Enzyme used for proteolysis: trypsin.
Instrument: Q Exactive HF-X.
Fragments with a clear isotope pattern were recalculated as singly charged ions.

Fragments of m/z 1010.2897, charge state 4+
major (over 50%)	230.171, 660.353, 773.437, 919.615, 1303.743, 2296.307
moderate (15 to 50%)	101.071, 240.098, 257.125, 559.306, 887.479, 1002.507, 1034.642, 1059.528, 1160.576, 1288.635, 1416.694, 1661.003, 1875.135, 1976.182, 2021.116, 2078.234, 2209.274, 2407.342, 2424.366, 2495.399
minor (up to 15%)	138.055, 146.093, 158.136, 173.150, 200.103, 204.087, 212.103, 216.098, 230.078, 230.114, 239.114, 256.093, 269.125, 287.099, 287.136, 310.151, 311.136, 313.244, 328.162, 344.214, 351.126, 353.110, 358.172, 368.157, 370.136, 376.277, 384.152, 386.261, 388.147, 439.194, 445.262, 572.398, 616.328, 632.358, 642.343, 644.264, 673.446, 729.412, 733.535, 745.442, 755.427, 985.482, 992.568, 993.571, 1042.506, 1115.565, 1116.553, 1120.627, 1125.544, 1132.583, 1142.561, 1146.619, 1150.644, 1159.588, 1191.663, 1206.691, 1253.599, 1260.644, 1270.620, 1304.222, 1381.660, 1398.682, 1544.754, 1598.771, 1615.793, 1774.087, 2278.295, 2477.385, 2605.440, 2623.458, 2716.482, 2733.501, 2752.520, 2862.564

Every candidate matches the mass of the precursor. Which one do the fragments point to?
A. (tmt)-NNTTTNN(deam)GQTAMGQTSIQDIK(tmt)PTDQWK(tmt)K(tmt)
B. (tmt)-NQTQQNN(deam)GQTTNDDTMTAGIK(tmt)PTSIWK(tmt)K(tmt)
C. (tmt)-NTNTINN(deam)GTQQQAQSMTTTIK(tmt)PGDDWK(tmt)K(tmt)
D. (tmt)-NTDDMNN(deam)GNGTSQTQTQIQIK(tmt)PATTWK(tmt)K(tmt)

The peptide is (tmt)-NTNTINN(deam)GTQQQAQSMTTTIK(tmt)PGDDWK(tmt)K(tmt) (C).

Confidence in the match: 0.99
Interpreted peaks: 101.071 [immonium Q], 200.103 [QA internal], 212.103 [TQ-H2O internal], 216.098 [TN internal], 230.078 [NN(deam) internal], 230.114 [TQ internal], 230.171 [cleaved tag], 257.125 [QQ internal], 269.125 [GTQ-H2O internal], 287.099 [NN(deam)G internal], 287.136 [GTQ internal], 328.162 [QQA internal], 344.214 [b1], 358.172 [TQQ internal], 376.277 [y1], 388.147 [NN(deam)GT internal], 445.262 [b2], 559.306 [b3], 572.398 [TIK(tmt) internal], 632.358 [a4], 642.343 [b4-H2O], 660.353 [b4], 673.446 [TTIK(tmt) internal], 733.535 [y2], 745.442 [a5], 755.427 [b5-H2O], 773.437 [b5], 887.479 [b6], 919.615 [y3], 985.482 [b7-NH3], 1002.507 [b7], 1034.642 [y4], 1042.506 [b8-NH3], 1059.528 [b8], 1132.583 [a9], 1142.561 [b9-H2O], 1160.576 [b9], 1206.691 [y6], 1260.644 [a10], 1270.620 [b10-H2O], 1288.635 [b10], 1303.743 [y7], 1398.682 [b11-H2O], 1416.694 [b11], 1544.754 [b12], 1598.771 [b13-NH3], 1615.793 [b13], 1661.003 [y8], 1774.087 [y9], 1875.135 [y10], 1976.182 [y11], 2278.295 [y14-NH3], 2477.385 [y16-NH3], 2605.440 [y17-NH3], 2733.501 [y18-NH3]